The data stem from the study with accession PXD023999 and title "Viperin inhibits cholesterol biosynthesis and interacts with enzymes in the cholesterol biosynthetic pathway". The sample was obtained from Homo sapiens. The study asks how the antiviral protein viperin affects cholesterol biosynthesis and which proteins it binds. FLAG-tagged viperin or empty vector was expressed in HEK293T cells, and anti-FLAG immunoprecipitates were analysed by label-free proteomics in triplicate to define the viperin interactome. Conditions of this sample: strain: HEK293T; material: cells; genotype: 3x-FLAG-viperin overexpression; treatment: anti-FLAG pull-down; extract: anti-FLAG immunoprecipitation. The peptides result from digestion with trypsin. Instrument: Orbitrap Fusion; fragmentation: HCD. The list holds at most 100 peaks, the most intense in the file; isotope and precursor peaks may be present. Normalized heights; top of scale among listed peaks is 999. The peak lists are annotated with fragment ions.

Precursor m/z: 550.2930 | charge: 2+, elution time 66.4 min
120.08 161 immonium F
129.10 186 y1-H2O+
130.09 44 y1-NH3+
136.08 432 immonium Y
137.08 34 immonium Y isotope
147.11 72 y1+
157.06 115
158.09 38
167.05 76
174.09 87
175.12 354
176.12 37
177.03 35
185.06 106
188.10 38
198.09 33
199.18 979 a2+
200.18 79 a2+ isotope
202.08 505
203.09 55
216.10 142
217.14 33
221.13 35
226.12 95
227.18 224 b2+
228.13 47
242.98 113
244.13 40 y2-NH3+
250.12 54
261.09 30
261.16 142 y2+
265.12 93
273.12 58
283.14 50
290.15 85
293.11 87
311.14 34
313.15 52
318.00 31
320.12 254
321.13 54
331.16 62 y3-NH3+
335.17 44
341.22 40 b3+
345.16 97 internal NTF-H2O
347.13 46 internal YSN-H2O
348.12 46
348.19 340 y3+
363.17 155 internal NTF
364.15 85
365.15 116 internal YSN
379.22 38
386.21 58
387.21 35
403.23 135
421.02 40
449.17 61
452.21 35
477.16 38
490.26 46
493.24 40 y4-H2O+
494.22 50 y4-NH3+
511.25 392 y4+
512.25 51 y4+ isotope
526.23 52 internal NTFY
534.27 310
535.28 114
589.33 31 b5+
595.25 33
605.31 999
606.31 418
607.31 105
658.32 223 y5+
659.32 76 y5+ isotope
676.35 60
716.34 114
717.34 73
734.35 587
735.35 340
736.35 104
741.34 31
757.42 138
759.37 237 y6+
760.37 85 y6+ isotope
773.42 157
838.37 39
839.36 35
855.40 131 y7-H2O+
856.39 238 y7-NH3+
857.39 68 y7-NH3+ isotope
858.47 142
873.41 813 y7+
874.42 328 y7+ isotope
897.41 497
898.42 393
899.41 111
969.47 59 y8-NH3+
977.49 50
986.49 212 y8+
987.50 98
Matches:
1. IINTFYSNK 99%
Modifications: none; Elemental formula: C51H78N12O15; Theoretical neutral mass: 1098.5710 Da; Precursor error: +0.4 ppm; Intensity explained: 43%; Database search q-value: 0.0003; Order taken from the database: none